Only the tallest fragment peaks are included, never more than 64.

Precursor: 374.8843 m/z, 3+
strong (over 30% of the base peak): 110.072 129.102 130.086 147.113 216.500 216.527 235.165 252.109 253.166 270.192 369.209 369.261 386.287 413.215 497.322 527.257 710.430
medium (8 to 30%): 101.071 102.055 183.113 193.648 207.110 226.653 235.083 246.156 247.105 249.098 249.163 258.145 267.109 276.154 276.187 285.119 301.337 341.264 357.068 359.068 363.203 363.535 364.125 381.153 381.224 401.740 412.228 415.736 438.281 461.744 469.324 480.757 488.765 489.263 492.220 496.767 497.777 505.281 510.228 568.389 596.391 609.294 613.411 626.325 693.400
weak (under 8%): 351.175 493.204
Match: LRVQVNHEK (prob. 99%)
Mods: none
Molecular formula: C48H83N17O14
Calculated mass: 1121.6305 Da
Precursor mass error: +0.5 ppm
Share of listed intensity explained: 67%
Bonds covered: 8 of 8
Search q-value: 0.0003
Protein: Hexokinase-1 (Hk1, P17710)
Position in protein: 149-157
Taxon: Mus musculus
Peptide ends: one end was not made by the enzyme
What each peak is: 101.071 is immonium Q, 102.055 is immonium E, 110.072 is immonium H, 129.102 is y1-H2O, 130.086 is y1-NH3, 147.113 is y1, 207.110 is y3^2, 249.098 is internal HE-H2O, 249.163 is b4^2, 252.109 is internal NH, 253.166 is b2-NH3, 258.145 is y2-H2O, 267.109 is internal HE, 270.192 is b2, 276.154 is y2, 341.264 is a3, 351.175 is internal VNH, 369.209 is parent-NH3^3, 369.261 is b3, 381.153 is internal NHE, 413.215 is y3, 415.736 is b7-NH3^2, 469.324 is a4, 488.765 is b8^2, 496.767 is y8-NH3^2, 497.322 is b4, 505.281 is y8^2, 510.228 is y4-NH3, 527.257 is y4, 568.389 is a5, 596.391 is b5, 609.294 is y5-NH3, 626.325 is y5, 693.400 is b6-NH3, 710.430 is b6

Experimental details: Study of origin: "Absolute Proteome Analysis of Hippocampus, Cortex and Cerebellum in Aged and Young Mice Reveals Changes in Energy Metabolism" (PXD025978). Sample origin: Mus musculus. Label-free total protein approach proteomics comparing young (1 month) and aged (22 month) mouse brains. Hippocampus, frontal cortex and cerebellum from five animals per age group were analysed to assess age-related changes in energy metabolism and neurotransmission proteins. Sample conditions: strain: C57BL/10J; extract: SDS lysate, MED FASP LysC and trypsin digest. Digestion of the proteins employed trypsin. Fragment spectra were generated by HCD and measured on Q Exactive HF.